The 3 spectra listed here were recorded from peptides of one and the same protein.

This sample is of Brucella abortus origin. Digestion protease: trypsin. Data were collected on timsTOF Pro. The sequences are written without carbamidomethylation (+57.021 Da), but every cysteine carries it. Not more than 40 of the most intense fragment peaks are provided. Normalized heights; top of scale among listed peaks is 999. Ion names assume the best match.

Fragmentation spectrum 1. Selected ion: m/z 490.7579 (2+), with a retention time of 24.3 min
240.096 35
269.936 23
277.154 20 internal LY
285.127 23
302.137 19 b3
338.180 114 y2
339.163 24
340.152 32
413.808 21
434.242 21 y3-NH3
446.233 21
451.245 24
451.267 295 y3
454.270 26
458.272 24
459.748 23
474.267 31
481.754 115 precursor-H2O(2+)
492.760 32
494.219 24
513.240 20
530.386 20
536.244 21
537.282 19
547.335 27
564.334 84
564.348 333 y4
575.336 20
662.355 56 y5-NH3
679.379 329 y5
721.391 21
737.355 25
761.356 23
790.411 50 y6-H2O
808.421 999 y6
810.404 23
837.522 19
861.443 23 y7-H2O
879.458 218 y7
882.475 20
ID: TAEDILYR (confidence 99%)

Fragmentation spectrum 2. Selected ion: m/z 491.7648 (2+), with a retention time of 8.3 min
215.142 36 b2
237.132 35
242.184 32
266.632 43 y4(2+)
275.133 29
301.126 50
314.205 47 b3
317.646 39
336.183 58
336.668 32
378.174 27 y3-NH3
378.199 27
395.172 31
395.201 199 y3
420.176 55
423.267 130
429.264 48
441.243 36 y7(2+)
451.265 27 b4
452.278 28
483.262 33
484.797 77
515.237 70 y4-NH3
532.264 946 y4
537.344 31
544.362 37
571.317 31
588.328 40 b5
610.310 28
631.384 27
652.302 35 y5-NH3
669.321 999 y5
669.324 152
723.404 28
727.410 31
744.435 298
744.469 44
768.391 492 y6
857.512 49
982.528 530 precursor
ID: TLVHHYGR (confidence 99%)

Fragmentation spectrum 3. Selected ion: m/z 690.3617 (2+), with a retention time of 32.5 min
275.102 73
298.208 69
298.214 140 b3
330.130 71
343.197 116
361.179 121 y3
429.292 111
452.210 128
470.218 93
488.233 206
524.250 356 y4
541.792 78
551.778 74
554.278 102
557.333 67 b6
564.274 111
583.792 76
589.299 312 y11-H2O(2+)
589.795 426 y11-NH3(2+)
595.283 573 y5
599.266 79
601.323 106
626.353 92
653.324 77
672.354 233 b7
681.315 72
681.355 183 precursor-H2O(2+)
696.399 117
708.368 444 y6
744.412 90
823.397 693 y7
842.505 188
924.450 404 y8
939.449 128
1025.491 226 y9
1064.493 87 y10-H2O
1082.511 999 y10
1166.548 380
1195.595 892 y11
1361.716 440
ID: ALIGTTDIAYEGR (confidence 99%)

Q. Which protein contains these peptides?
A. D-erythritol 1-phosphate dehydrogenase (eryB, Q2YIQ2).

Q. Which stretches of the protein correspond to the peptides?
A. ALIGTTDIAYEGR (272-284), TLVHHYGR (418-425), TAEDILYR (468-475).

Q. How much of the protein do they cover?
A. 29 of its 502 residues (6%).